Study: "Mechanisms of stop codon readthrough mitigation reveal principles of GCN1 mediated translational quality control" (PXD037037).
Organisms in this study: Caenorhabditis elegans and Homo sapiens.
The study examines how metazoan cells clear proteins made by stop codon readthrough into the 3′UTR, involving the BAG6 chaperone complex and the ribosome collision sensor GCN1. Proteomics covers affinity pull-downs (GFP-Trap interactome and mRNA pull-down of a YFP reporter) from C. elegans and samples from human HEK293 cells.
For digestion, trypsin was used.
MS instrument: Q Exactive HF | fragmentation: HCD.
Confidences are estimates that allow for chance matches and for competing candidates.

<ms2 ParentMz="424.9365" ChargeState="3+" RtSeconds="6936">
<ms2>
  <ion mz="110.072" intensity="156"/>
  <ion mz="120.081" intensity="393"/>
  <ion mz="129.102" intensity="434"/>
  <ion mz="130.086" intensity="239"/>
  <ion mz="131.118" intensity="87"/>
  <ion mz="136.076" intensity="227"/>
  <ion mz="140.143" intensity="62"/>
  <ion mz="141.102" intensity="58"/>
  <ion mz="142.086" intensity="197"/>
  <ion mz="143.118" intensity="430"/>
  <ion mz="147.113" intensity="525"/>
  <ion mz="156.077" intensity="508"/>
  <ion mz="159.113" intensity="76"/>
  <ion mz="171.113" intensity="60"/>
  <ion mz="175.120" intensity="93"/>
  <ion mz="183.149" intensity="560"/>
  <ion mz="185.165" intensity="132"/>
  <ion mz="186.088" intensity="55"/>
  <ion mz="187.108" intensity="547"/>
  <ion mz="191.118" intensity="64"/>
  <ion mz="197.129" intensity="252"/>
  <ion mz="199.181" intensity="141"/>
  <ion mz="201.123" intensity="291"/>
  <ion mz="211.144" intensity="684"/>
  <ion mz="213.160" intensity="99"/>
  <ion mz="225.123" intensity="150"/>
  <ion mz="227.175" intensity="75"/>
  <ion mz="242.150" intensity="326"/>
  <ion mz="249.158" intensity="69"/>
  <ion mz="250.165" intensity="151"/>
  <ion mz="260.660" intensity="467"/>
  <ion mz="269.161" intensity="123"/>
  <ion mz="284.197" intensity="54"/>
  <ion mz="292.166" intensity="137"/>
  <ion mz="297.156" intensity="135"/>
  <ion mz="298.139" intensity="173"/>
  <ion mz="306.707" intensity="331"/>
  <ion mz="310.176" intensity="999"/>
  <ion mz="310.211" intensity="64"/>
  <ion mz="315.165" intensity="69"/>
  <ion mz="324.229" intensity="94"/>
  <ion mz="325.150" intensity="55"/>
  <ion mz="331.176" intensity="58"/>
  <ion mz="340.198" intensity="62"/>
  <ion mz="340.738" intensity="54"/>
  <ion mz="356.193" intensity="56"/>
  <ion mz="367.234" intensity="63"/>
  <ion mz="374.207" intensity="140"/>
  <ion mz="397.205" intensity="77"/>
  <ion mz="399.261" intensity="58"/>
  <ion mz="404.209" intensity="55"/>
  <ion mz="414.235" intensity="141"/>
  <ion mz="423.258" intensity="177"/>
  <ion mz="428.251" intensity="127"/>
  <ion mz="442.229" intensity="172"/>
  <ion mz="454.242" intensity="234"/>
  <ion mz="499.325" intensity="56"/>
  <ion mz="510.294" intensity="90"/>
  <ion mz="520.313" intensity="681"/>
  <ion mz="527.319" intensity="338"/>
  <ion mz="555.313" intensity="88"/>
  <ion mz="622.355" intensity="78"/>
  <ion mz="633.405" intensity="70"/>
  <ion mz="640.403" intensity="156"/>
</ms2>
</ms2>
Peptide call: IQK(+58.01)VLLPIYK, 75%
Labelled peaks: 129.102 -> y1-H2O, 130.086 -> y1-NH3, 136.076 -> imm(Y), 147.113 -> y1, 225.123 -> b2-NH3, 242.150 -> b2, 260.660 -> y4++, 292.166 -> y2-H2O, 310.176 -> y2, 324.229 -> internal-LLP, 374.207 -> internal-PIY, 399.261 -> internal-K(+58.01)VL, 414.235 -> internal-QK(+58.01)V, 423.258 -> y3, 428.251 -> b3, 499.325 -> a4, 510.294 -> b4-NH3, 520.313 -> y4, 527.319 -> b4, 640.403 -> b5